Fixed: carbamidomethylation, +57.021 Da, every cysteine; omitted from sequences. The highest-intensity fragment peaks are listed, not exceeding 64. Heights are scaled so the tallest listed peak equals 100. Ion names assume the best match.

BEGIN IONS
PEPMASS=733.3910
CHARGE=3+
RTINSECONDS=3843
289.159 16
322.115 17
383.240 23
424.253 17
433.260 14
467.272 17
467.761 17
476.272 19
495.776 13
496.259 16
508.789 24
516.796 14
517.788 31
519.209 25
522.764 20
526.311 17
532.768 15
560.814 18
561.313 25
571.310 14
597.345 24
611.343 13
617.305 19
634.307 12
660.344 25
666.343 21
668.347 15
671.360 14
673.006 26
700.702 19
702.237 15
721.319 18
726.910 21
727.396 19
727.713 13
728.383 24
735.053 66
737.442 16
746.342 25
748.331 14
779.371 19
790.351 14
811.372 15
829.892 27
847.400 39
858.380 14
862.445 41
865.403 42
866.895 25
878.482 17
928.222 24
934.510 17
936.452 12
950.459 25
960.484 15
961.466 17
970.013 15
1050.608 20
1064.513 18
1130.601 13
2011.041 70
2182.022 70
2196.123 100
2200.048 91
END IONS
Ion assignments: y7 (847.400) | y4 (519.209) | b12-NH3 2+ isotope (561.313) | y6 (746.342) | b15 2+ (726.910) | b11 (1050.608) | b10 2+ (476.272) | parent-H2O 3+ (727.396) | b12-NH3 2+ (560.814) | b10-NH3 2+ (467.761) | b10-H2O 2+ (467.272) | b10-NH3 (934.510) | y2 (289.159) | y8 (960.484) | b11-H2O 2+ (516.796) | y19 3+ (671.360) | parent-NH3 3+ (727.713) | b13-NH3 2+ (611.343)
Peptide matches:
1. VSPGLRGGLNVSTLTNIDDNR (fairly confident, 90%)
Monoisotopic mass: 2197.1451 Da
Precursor mass error: +2.8 ppm
Intensity explained: 22%
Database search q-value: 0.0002
Protein's organism: Flavobacterium johnsoniae
Neutral mass: 2197.151 Da
Stretches of unproven order: V1-S2, P3-N10, S12-T13, N16-I17, N20-R21

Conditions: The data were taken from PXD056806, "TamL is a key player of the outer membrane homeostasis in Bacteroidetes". Source species: Flavobacterium johnsoniae. The sample: medium: CYE medium. The enzyme used for digestion was trypsin. Data were collected on timsTOF Pro.